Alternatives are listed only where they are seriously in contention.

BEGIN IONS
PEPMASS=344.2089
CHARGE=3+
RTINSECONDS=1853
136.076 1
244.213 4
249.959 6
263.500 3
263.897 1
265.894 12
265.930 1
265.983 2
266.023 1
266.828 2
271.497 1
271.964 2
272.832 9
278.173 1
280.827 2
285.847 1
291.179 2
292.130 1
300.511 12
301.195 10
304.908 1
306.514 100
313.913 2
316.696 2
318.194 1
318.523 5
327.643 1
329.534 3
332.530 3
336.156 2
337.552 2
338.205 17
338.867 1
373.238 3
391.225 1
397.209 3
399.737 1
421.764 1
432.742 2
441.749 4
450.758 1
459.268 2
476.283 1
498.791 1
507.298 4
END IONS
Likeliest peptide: ERLRSRTL
Assignment confidence: high
Elemental formula: C42H79N17O13; Explained intensity: 17%; Backbone bonds with an ion: 5 of 7; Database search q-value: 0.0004; Protein: Nuclear pore complex protein Nup93 (NUP93, Q8N1F7); Observed mass: 1029.605 Da
Peak labels: 338.205 = precursor-H2O 3+, 301.195 = y7 3+, 441.749 = b7-NH3 2+, 373.238 = y6 2+, 316.696 = y5 2+, 476.283 = y4, 278.173 = b4 2+, 399.737 = b6 2+, 391.225 = b6-NH3 2+

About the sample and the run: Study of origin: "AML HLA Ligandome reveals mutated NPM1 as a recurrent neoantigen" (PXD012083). Taxon: Homo sapiens. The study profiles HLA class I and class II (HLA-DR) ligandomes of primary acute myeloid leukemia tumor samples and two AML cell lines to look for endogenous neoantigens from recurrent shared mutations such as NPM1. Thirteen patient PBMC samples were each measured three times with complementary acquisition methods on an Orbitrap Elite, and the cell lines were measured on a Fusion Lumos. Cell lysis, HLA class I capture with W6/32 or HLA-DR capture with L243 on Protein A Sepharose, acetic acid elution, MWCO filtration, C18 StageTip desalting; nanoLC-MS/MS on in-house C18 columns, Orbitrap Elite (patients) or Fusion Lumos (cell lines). Recorded for this sample: material: peripheral blood mononuclear cells; clinical group: acute myeloid leukemia; extract: HLA-bound peptides (immunoprecipitation). Protease treatment was omitted before the peptides were measured. Fragmentation used: CID.